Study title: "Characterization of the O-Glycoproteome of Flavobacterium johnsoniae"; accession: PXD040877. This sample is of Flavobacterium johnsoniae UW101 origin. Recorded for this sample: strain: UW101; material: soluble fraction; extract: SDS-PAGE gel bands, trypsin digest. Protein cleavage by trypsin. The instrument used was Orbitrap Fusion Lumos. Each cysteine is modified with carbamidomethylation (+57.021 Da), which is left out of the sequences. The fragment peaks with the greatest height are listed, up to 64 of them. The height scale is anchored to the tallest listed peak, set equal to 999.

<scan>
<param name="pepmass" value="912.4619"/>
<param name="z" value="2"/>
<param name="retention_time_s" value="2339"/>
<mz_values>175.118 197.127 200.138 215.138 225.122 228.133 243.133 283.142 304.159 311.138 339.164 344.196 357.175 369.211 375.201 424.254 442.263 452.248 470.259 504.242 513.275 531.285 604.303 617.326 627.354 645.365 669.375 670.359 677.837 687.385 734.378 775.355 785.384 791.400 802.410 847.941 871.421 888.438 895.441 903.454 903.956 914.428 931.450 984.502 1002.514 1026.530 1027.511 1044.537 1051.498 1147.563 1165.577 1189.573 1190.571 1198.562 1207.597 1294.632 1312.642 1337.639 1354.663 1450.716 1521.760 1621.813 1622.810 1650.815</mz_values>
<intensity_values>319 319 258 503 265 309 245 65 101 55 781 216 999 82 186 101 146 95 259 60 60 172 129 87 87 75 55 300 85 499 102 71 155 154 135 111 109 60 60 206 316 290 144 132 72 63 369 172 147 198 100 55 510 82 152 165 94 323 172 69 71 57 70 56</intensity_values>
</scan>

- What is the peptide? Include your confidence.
  EINLFYIEDNLRER
How sure: confident

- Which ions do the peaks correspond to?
  175.118,y1
304.159,y2
687.385,y5
802.410,y6
931.450,y7
1044.537,y8
1207.597,y9
604.303,y9²⁺
1354.663,y10
677.837,y10²⁺
734.378,y11²⁺
791.400,y12²⁺
847.941,y13²⁺
243.133,b2
357.175,b3
470.259,b4
617.326,b5
669.375,y5-H2O
670.359,y5-NH3
785.384,y6-NH3
914.428,y7-NH3
1026.530,y8-H2O
1027.511,y8-NH3
1190.571,y9-NH3
1337.639,y10-NH3
1450.716,y11-NH3
225.122,b2-H2O
339.164,b3-H2O
452.248,b4-H2O
215.138,a2
442.263,a4
903.454,parent-H2O²⁺
903.956,parent-NH3²⁺
200.138,int. IN-CO
228.133,int. IN
283.142,int. FY-CO
311.138,int. FY
375.201,int. NLF
513.275,int. NLRE

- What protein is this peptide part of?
  Putative cysteine ligase BshC (bshC, A5F9Z4), residues 274 to 287.